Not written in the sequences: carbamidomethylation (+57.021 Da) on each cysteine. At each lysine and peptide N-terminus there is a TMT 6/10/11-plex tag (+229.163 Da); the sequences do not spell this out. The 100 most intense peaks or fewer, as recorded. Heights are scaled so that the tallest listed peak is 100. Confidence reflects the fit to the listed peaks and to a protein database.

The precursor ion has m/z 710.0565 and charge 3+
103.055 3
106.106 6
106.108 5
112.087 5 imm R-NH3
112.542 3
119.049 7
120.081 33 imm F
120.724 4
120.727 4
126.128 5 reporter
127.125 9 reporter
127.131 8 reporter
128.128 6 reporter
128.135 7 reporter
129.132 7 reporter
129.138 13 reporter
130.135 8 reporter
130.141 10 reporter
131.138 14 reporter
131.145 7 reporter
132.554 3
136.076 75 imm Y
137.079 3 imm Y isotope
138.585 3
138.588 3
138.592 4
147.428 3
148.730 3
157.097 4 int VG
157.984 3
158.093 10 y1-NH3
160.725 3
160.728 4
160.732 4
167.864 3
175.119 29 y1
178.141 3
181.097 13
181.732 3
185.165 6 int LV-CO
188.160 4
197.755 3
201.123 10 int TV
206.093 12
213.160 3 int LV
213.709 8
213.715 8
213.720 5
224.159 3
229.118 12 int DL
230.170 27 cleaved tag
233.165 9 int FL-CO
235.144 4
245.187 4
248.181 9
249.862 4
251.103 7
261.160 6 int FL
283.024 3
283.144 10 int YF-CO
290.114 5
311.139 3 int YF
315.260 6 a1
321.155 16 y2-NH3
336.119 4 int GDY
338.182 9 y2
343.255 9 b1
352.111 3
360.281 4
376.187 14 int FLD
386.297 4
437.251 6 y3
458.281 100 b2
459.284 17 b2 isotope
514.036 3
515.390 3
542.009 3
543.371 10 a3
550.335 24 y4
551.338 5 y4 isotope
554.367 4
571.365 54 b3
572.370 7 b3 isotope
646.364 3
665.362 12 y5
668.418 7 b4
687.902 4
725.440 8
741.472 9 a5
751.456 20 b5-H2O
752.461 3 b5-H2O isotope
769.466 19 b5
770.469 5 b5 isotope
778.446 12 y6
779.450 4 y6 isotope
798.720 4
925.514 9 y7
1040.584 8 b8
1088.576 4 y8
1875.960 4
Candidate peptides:
1) LDLPTVGDYFLDLVYR - 0.99
Error: +1.0 ppm | Share of listed intensity explained: 78% | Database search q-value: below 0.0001 | Source protein: Ubiquitin carboxyl-terminal hydrolase 7 (Usp7, Q9VYQ8) | Protein positions: 799-814 | Protein's organism: Drosophila melanogaster | Precursor neutral mass: 2127.148 Da | Stretches of unproven order: V6-D8

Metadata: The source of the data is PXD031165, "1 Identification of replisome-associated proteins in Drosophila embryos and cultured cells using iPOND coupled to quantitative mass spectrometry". Source species: Drosophila melanogaster. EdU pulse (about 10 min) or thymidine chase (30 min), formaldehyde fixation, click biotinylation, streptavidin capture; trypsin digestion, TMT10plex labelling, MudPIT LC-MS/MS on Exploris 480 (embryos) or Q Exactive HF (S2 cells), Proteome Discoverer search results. Sample conditions: material: whole embryos; time: 3-5 h after egg laying (post-MZT); extract: iPOND streptavidin pull-down of EdU-labelled nascent chromatin; multiplexed conditions: EdU pulse and thymidine chase replicates. The protease here was trypsin. Peptides were fragmented with HCD.